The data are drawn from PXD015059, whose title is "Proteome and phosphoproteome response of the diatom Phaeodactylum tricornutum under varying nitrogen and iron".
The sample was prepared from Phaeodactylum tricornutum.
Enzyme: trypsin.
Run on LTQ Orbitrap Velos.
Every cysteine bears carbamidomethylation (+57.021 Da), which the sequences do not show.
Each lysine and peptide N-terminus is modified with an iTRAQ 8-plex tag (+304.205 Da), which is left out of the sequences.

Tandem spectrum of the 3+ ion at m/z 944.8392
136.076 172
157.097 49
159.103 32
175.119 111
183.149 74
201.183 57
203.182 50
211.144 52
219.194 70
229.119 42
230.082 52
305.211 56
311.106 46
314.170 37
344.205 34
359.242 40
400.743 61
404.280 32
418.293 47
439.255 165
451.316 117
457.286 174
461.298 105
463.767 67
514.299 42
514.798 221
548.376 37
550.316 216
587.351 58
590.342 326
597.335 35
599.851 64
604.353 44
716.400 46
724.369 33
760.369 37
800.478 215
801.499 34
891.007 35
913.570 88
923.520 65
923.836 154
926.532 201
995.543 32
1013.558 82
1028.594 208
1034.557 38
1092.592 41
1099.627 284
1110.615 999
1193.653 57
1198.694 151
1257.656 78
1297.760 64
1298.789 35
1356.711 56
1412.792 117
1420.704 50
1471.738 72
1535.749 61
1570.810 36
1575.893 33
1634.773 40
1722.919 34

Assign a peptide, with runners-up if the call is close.
GVQ(deam)PLLDAVVDYM(ox)PSPLEVEAIR [0.99]

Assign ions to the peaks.
136.076 -> Y immonium; 175.119 -> y1; 183.149 -> int. PL-CO; 211.144 -> int. PL; 229.119 -> int. VQ(deam); 305.211 -> whole tag; 311.106 -> int. YM(ox); 314.170 -> int. VVD; 359.242 -> y3; 439.255 -> int. VQ(deam)PL; 461.298 -> b2; 463.767 -> y8^2; 587.351 -> y5; 590.342 -> b3; 716.400 -> y6; 800.478 -> b5; 913.570 -> b6; 926.532 -> y8; 995.543 -> y9-H2O; 1013.558 -> y9; 1028.594 -> b7; 1092.592 -> y10-H2O; 1099.627 -> b8; 1110.615 -> y10; 1193.653 -> y11-CH4SO; 1198.694 -> b9; 1257.656 -> y11; 1297.760 -> b10; 1356.711 -> y12-CH4SO; 1412.792 -> b11; 1420.704 -> y12; 1471.738 -> y13-CH4SO; 1535.749 -> y13; 1570.810 -> y14-CH4SO; 1722.919 -> b13

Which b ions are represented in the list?
b2, b3, b5, b6, b7, b8, b9, b10, b11 and b13.

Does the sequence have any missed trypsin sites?
Missed cleavages: none.